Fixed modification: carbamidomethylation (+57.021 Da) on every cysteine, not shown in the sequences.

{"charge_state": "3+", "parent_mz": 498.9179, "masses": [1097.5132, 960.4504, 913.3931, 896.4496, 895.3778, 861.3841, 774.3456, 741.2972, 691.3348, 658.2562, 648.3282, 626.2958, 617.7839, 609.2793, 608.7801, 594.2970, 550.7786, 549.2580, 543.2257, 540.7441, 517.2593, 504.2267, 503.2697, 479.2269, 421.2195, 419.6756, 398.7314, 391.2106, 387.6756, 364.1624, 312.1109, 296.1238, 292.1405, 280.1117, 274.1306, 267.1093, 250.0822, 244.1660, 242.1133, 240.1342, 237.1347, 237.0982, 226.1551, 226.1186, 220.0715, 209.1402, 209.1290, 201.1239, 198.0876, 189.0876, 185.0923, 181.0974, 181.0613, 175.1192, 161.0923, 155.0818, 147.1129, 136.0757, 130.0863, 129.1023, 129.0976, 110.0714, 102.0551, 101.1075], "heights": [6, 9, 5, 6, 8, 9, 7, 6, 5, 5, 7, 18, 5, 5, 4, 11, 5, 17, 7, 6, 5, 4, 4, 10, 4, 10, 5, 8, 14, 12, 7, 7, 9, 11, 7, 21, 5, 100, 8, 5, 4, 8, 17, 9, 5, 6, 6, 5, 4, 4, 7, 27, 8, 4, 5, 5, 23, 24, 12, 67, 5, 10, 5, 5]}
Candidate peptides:
  GPHVENM[+15.9949]NKIDPK (99%)
PTMs: oxidation on M7
Measured neutral mass: 1493.732 Da
Matched peaks: 147.1129 y1; 244.1660 y2; 155.0818 b2; 292.1405 b3; 391.2106 b4; 895.3778 b8; 626.2958 b11²⁺; 129.1023 y1-H2O; 130.0863 y1-NH3; 226.1551 y2-H2O; 274.1306 b3-H2O; 617.7839 b11-NH3²⁺; 503.2697 int M[+15.9949]NKI; 504.2267 int NM[+15.9949]NK; 101.1075 imm. K; 102.0551 imm. E; 110.0714 imm. H

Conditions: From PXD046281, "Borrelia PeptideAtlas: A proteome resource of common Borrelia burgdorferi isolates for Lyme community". Taxon: Borreliella burgdorferi. Sample conditions: run type: fraction series; strain: B31-5A4; extract: total proteome, high pH reversed-phase fractionation; fraction: fraction 11.